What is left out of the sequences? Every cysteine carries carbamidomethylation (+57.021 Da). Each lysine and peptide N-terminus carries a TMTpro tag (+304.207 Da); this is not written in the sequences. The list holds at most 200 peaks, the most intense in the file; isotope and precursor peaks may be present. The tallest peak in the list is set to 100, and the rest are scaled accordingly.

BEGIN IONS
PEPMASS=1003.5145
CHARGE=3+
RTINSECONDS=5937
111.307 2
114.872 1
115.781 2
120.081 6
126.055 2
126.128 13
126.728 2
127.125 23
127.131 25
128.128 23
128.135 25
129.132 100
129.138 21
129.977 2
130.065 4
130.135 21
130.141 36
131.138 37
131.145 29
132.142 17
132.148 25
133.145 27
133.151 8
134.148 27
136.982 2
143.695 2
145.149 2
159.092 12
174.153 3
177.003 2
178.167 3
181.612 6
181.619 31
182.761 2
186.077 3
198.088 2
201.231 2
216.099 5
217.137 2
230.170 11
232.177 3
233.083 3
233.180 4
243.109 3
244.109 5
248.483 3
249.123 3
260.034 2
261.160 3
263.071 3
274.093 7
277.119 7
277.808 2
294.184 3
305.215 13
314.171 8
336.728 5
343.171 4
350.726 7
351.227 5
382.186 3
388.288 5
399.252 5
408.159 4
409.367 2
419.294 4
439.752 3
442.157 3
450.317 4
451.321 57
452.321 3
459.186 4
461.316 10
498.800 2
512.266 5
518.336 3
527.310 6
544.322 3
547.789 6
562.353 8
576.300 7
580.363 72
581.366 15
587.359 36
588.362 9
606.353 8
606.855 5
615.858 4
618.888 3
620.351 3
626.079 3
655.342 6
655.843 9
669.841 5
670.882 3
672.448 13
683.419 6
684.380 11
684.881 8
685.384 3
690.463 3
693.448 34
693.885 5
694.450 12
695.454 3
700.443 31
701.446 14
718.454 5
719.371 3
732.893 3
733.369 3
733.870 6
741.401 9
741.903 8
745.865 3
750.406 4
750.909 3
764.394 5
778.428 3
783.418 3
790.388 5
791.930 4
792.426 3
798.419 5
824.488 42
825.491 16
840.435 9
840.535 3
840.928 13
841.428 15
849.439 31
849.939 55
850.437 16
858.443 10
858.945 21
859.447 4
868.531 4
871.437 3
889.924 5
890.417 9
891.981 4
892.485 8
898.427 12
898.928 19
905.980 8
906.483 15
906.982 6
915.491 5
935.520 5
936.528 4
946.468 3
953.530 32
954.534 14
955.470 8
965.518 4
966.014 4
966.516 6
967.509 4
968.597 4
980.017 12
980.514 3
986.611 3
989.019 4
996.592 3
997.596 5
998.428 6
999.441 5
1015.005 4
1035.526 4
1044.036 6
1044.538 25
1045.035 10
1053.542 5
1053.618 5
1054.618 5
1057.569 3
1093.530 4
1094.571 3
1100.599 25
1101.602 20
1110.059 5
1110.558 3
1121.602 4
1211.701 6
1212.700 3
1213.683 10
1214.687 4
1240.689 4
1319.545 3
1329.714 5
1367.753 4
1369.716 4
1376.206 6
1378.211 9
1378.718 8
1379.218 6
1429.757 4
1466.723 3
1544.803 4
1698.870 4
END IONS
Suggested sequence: RGS(+79.97)LPAGAGWQNTDLFEMIEK - almost certain, 99%
PTMs: phosphorylation on S3; Formula: C118[13C]14H209N30[15N]4O41PS; Calculated mass: 3007.5124 Da; Precursor error: +3.1 ppm; Intensity explained: 70%; Bond coverage: 17 of 20; Source protein: Isoform 3 of Rap1 GTPase-activating protein 1 (Rap1gap, A2ALS5-3); Species: Mus musculus; Neutral mass: 3007.522 Da; Residues whose order the peaks leave open: P5-A6, W10-Q11, T13-D14
Fragment ions: y1 451.321 | y2 580.363 | y3 693.448 | y4 824.488 | y5 953.530 | y6 1100.599 | y7 1213.683 | y9 1429.757 | b1 461.316 | b2 518.336 | b3++ 343.171 | b4 798.419 | b6 966.516 | b7++ 512.266 | b8 1094.571 | b8++ 547.789 | b9++ 576.300 | b11++ 733.369 | b12++ 790.388 | b14++ 898.427 | y2-H2O 562.353 | y5-H2O 935.520 | b3-H3PO4 587.359 | b3-H3PO4++ 294.184 | b4-H3PO4 700.443 | b4-H3PO4++ 350.726 | b5-H3PO4++ 399.252 | b6-H3PO4 868.531 | b8-H3PO4 996.592 | b8-H3PO4++ 498.800 | b9-H3PO4 1053.618 | b9-H3PO4++ 527.310 | b10-H3PO4++ 620.351 | b11-H3PO4 1367.753 | b11-H3PO4++ 684.380 | b12-H3PO4++ 741.401 | b13-H3PO4++ 791.930 | b14-H3PO4++ 849.439 | b15-H3PO4++ 905.980 | b17-H3PO4++ 1044.036 | int(NT-H2O) 198.088 | int(NT) 216.099 | int(QN) 243.109 | int(GW) 244.109 | int(FE-CO) 249.123 | int(LF) 261.160 | int(FE) 277.119 | int(FEM) 408.159 | int(QNTD) 459.186 | immonium F 120.081 | immonium W 159.092 | whole tag 305.215 | tag reporter 126.128 | tag reporter 127.125 | tag reporter 127.131 | tag reporter 128.128 | tag reporter 128.135 | tag reporter 129.132 | tag reporter 129.138 | tag reporter 130.135 | tag reporter 130.141 | tag reporter 131.138 | tag reporter 131.145 | tag reporter 132.142 | tag reporter 132.148 | tag reporter 133.145 | tag reporter 133.151 | tag reporter 134.148 | b4-H3PO4++ iso1 351.227 | y1 iso1 452.321 | y2 iso1 581.366 | b3-H3PO4 iso1 588.362 | b11-H3PO4++ iso1 684.881 | b11-H3PO4++ iso2 685.384 | y3 iso1 694.450 | y3 iso2 695.454 | b4-H3PO4 iso1 701.446 | b12-H3PO4++ iso1 741.903 | b13-H3PO4++ iso1 792.426 | y4 iso1 825.491 | b14-H3PO4++ iso1 849.939 | b14-H3PO4++ iso2 850.437 | b14++ iso1 898.928 | b15-H3PO4++ iso1 906.483 | b15-H3PO4++ iso2 906.982 | y5-H2O iso1 936.528 | y5 iso1 954.534 | b9-H3PO4 iso1 1054.618 | y6 iso1 1101.602 | y7 iso1 1214.687

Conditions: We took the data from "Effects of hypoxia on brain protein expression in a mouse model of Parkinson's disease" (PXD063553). Material from Mus musculus was analysed. The study tests whether chronic continuous hypoxia (11% oxygen) prevents neurodegeneration in a mouse Parkinson's disease model made by intrastriatal injection of alpha-synuclein preformed fibrils, with alpha-synuclein monomer as the control. Substantia nigra proteomes and phosphoproteomes from four groups (monomer or fibril injection, each under normoxia or hypoxia) were quantified by TMTpro multiplexing. Conditions of this sample: strain: C57BL/6J; material: substantia nigra; extract: phosphopeptide enrichment (Fe-NTA); method: TMTpro multiplex, Orbitrap LC-MS/MS; mixed conditions: alpha-synuclein monomer or preformed fibril injection, normoxia (21% oxygen) or hypoxia (11% oxygen). Digest: trypsin. Ions fragmented via HCD.